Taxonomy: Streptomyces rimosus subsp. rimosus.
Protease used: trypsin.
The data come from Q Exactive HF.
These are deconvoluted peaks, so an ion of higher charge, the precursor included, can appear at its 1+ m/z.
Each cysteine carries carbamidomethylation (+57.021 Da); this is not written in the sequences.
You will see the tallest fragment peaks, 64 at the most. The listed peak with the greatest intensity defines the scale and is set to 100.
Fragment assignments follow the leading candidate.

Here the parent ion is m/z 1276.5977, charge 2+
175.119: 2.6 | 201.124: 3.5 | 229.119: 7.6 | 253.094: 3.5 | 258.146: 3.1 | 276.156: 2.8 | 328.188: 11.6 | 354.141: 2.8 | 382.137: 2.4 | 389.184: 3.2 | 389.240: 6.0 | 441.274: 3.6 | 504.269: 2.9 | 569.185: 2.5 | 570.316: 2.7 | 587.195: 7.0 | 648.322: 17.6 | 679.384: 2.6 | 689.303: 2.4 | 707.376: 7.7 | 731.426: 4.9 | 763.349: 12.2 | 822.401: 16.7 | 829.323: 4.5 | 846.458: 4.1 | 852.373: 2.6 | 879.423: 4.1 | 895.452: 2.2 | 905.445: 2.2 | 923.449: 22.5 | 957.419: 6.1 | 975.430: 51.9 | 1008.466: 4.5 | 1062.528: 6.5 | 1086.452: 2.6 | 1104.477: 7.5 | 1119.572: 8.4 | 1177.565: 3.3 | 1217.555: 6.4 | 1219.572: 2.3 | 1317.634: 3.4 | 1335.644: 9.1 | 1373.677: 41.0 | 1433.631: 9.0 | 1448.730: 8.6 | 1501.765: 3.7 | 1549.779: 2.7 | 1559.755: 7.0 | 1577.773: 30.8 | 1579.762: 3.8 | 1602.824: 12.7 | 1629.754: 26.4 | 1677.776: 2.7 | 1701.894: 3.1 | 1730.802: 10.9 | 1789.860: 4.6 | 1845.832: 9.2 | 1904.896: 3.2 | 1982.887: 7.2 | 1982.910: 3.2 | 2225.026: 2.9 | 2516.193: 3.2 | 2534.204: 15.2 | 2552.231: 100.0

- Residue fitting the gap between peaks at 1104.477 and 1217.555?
  The gap is 113.078, which matches leucine or isoleucine (L/I), residue mass 113.084.

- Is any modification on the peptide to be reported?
  Negative.

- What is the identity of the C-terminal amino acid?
  K, lysine.

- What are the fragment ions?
  975.430 y9 | 1577.773 b14 | 1629.754 y15 | 923.449 b8 | 648.322 y6 | 822.401 b7 | 763.349 y7 | 328.188 b3 | 1730.802 y16 | 1845.832 y17 | 1335.644 b12 | 1433.631 y13 | 1448.730 b13 | 1119.572 b10 | 707.376 b6 | 229.119 b2 | 1104.477 y10 | 1982.887 y18 | 587.195 PDDGSD internal | 1559.755 b14-H2O | 1217.555 y11 | 957.419 y9-H2O | 389.240 y3 | 1789.860 b16 | 441.274 b4 | 201.124 a2 | 253.094 HD internal | 1317.634 b12-H2O | 1904.896 b17 | 258.146 y2-H2O | 504.269 y4 | 2225.026 y20 | 354.141 HDT internal | 276.156 y2 | 1549.779 a14 | 570.316 b5 | 679.384 a6 | 382.137 EHD internal | 895.452 a8 | 905.445 b8-H2O

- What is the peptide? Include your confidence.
  DLVLEHDTPVSELEPDDGSDLEK (99%)

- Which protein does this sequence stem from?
  Bifunctional phosphoglucose/phosphomannose isomerase (SRIMR7_25100, A0ABY3ZAF5), residues 335 to 357.

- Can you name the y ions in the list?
  y2, y3, y4, y6, y7, y9, y10, y11, y13, y15, y16, y17, y18 and y20.